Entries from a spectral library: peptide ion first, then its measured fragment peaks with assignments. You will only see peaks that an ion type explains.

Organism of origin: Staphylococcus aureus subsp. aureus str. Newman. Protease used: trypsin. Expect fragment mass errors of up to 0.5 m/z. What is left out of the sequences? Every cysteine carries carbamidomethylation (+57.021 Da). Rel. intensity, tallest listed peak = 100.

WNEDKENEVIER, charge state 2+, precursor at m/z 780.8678
(284.19 11%)[b(2)-NH3] (417.45 16%)[y(3)]
(430.29 11%)[b(3)] (509.20 14%)[y(8)++]
(516.40 24%)[y(4)] (528.30 13%)[b(4)-NH3]
(545.34 15%)[b(4)] (645.54 12%)[y(5)]
(688.09 53%)[y(11)++] (759.61 56%)[y(6)]
(760.51 22%)[y(6) isotope] (772.34 100%)[parent-H2O++]
(870.56 13%)[y(7)-H2O] (888.60 42%)[y(7)]
(889.54 22%)[y(7) isotope] (1016.65 46%)[y(8)]
(1017.77 28%)[y(8) isotope] (1131.69 24%)[y(9)]
(1132.70 10%)[y(9) isotope] (1386.86 11%)[b(11)]
Estimated confidence: confident, 99%

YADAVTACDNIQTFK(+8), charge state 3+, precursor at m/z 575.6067
(302.15 17%)[y(2)] (337.74 20%)[b(7)-H2O++]
(403.36 36%)[y(3)] (517.28 70%)[y(8)++]
(520.30 68%)[b(5)] (531.34 76%)[y(4)]
(597.91 36%)[b(11)++] (603.44 100%)[y(10)++]
(621.41 26%)[b(6)] (674.41 18%)[b(7)-H2O]
(692.30 32%)[b(7)] (873.59 26%)[y(7)]
(1033.36 21%)[y(8)] (1081.50 22%)[b(10)]
Estimated confidence: confident, 99%

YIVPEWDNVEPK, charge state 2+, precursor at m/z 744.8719
(244.18 2%)[y(2)] (249.20 9%)[a(2)]
(277.11 15%)[b(2)] (376.28 9%)[b(3)]
(557.29 40%)[y(9)++] (586.49 2%)[y(5)]
(606.87 27%)[y(10)++] (701.52 3%)[y(6)]
(735.83 11%)[parent-H2O++] (788.48 2%)[b(6)]
(887.53 7%)[y(7)] (1016.59 4%)[y(8)]
(1113.59 100%)[y(9)] (1116.67 2%)[b(9)]
(1212.72 13%)[y(10)] (1245.65 5%)[b(10)]
Estimated confidence: confident, 99%